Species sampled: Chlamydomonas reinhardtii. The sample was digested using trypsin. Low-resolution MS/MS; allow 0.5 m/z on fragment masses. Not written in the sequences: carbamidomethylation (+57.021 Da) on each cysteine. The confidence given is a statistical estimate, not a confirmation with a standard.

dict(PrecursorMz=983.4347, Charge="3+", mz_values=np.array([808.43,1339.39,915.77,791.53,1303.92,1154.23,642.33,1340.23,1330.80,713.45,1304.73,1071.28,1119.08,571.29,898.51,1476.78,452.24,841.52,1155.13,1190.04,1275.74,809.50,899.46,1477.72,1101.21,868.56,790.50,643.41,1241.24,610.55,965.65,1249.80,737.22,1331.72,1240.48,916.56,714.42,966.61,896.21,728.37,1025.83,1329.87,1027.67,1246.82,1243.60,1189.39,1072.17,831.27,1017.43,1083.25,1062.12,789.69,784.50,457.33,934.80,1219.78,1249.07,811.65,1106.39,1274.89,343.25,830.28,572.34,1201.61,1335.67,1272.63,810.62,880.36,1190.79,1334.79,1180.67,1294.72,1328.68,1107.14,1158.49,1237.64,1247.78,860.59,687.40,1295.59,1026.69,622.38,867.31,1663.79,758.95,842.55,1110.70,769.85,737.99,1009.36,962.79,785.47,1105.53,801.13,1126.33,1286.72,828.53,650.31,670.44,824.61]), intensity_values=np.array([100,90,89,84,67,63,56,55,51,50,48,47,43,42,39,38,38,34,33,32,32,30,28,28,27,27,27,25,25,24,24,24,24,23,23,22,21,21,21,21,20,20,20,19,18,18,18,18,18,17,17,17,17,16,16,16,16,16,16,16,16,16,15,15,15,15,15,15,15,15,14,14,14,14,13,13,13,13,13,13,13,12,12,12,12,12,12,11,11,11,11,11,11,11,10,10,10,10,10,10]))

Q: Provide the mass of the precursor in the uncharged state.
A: That works out to 2947.282 Da: (m/z − 1.00728) × 3.

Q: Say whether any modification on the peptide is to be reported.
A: No modifications to list.

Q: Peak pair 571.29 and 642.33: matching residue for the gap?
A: The observed gap, 71.04, agrees with the residue mass of alanine (A), 71.04.

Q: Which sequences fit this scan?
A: DAPPAPTSAPADGGEAAGEGAMEGGAAANGGAPR
Confidence in the match: 0.99

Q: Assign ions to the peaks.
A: 343.25 y3+; 452.24 b5+; 457.33 y5+; 571.29 y6+; 572.34 y6+ iso1; 622.38 a7+; 642.33 y7+; 643.41 y7+ iso1; 650.31 b7+; 713.45 y8+; 714.42 y8+ iso1; 784.50 y9+; 808.43 b9+; 809.50 b9+ iso1; 841.52 y10+; 842.55 y10+ iso1; 860.59 b20++; 896.21 b21++; 898.51 y11+; 899.46 y11+ iso1; 1027.67 y12+; 1071.28 y25++; 1083.25 b25++; 1154.23 b27++; 1158.49 y13+; 1180.67 b28-H2O++; 1237.64 b29-H2O++; 1246.82 b29++; 1249.07 y29++; 1286.72 y15+; 1294.72 b31-H2O++; 1303.92 b31++; 1339.39 b32++; 1476.78 b17+; 1477.72 b17+ iso1

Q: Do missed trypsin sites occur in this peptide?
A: No missed cleavages.

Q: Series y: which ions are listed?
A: y3, y5, y6, y7, y8, y9, y10, y11, y12, y13, y15, y25 and y29.